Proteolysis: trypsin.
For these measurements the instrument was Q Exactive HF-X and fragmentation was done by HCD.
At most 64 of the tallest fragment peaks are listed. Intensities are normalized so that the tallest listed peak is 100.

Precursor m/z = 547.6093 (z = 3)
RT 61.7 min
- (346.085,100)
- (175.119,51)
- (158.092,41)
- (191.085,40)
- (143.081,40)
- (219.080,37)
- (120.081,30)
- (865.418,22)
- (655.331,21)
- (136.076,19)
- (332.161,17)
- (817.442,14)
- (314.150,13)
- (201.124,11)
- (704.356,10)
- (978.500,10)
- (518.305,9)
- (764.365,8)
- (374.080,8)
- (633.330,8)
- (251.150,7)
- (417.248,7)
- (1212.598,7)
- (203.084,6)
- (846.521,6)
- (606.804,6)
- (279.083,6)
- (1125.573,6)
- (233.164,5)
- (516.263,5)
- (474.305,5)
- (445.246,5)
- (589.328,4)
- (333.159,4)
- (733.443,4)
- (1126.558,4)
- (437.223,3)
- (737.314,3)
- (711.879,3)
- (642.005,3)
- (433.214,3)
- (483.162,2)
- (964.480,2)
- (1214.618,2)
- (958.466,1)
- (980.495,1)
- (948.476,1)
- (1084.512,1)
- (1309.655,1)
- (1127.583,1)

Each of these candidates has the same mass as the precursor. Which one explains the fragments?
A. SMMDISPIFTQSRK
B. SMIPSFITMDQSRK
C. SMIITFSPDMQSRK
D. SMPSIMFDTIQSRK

B, i.e. SMIPSFITMDQSRK.

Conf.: confident
Annotated peaks: imm F = 120.08; a2 = 191.09; b2 = 219.08; b3-H2O = 314.15; b3 = 332.16; y7^2 = 433.21; y11^3 = 437.22; int IPSF = 445.25; y4 = 518.31; y10^2 = 606.80; y5 = 633.33; y11^2 = 655.33; y12^2 = 711.88; y6 = 764.37; y7 = 865.42; y8 = 978.50; y9 = 1125.57; y10 = 1212.60; y11 = 1309.66
Further peaks fit a co-eluting peptide: MM(ox)LDDIVSR (2+), giving y1 = 175.12; b2 = 279.08; y4 = 474.31; y5 = 589.33; y6 = 704.36; y7 = 817.44; y8 = 964.48